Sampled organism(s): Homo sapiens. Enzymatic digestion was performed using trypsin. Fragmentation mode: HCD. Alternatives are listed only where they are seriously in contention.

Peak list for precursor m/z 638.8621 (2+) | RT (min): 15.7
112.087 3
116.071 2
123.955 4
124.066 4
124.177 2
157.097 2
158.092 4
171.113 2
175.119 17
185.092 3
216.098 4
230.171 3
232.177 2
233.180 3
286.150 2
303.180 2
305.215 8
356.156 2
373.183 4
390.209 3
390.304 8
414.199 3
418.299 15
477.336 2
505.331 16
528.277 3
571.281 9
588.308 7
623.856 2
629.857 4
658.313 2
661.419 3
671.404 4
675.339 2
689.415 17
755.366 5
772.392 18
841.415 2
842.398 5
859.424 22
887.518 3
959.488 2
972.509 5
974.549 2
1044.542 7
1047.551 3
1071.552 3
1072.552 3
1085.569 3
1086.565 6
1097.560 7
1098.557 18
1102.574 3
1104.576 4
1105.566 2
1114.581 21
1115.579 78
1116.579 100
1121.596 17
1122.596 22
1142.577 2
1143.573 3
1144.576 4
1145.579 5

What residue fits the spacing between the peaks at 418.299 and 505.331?
For a gap of 87.032, the match is serine (S), with residue mass 87.032.

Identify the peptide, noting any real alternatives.
(+304.21)-LSPSPTSQR [very strong, 99%]

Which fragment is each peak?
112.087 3 R-NH3 immonium
116.071 2 n/a
123.955 4 n/a
124.066 4 n/a
124.177 2 n/a
157.097 2 n/a
158.092 4 y1-NH3
171.113 2 n/a
175.119 17 y1
185.092 3 n/a
216.098 4 n/a
230.171 3 n/a
232.177 2 n/a
233.180 3 n/a
286.150 2 y2-NH3
303.180 2 y2
305.215 8 whole tag
356.156 2 n/a
373.183 4 y3-NH3
390.209 3 y3
390.304 8 a1
414.199 3 internal PTSQ
418.299 15 b1
477.336 2 a2
505.331 16 b2
528.277 3 n/a
571.281 9 y5-NH3
588.308 7 y5
623.856 2 n/a
629.857 4 parent-H2O++
658.313 2 y6-NH3
661.419 3 a4
671.404 4 b4-H2O
675.339 2 y6
689.415 17 b4
755.366 5 y7-NH3
772.392 18 y7
841.415 2 y8-H2O
842.398 5 y8-NH3
859.424 22 y8
887.518 3 b6
959.488 2 n/a
972.509 5 n/a
974.549 2 b7
1044.542 7 n/a
1047.551 3 n/a
1071.552 3 n/a
1072.552 3 n/a
1085.569 3 b8-NH3
1086.565 6 n/a
1097.560 7 n/a
1098.557 18 n/a
1102.574 3 n/a
1104.576 4 n/a
1105.566 2 n/a
1114.581 21 n/a
1115.579 78 n/a
1116.579 100 n/a
1121.596 17 n/a
1122.596 22 n/a
1142.577 2 n/a
1143.573 3 n/a
1144.576 4 n/a
1145.579 5 n/a

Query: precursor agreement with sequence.
From the calculated m/z, 638.8627, an error of -0.9 ppm follows.

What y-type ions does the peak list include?
y1, y2, y3, y5, y6, y7 and y8.

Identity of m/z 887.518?
The peak at m/z 887.518 is assigned to b6, which represents the first 6 residues (LSPSPT), charge 1+.

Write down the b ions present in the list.
b1, b2, b4, b6 and b7.